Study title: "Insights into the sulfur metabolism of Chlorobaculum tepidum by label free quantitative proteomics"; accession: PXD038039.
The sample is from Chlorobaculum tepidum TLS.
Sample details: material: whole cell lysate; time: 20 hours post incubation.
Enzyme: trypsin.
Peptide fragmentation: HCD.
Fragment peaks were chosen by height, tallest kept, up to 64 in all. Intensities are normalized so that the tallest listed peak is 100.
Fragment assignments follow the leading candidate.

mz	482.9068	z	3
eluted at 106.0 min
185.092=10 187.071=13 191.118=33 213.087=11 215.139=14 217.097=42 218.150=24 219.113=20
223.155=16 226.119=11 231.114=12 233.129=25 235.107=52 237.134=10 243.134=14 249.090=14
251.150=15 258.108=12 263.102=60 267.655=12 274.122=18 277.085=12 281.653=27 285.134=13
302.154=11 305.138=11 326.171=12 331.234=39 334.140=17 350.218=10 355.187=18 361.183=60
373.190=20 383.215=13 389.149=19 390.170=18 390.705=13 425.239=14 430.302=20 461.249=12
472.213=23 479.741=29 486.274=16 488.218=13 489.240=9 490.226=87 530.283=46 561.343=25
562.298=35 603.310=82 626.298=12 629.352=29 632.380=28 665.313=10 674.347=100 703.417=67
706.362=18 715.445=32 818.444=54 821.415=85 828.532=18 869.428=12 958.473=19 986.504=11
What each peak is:
213.087 b2-CH4SO
249.090 a2
277.085 b2
326.171 b3-CH4SO
350.218 internal-LVH
361.183 y3
390.170 b3
425.239 b4-CH4SO
472.213 y4-H2O
479.741 y8(2+)
489.240 b4
490.226 y4
562.298 b5-CH4SO
603.310 y5
626.298 b5
674.347 y6
821.415 y7
958.473 y8
Proposed peptides:
1) M(ox)ELVHFAIEGER (0.99)
Mods: oxidation on M1
Molecular formula: C63H99N17O20S
Monoisotopic mass: 1445.6973 Da
Precursor error: +0.9 ppm
Intensity explained: 38%
Backbone bonds with an ion: 8 of 11
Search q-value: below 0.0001
Protein match: Homoserine kinase (thrB, Q8KAW7)
Position in protein: 130-141
Measured neutral mass: 1445.699 Da
Order not shown by the fragments: M1-E2, G10-R12
Another precursor seems to contribute: SM(ox)INDELVFAHR, charge 3, m/z 483.24; its peaks: y3 383.215, y4 530.283, y5 629.352, y8 986.504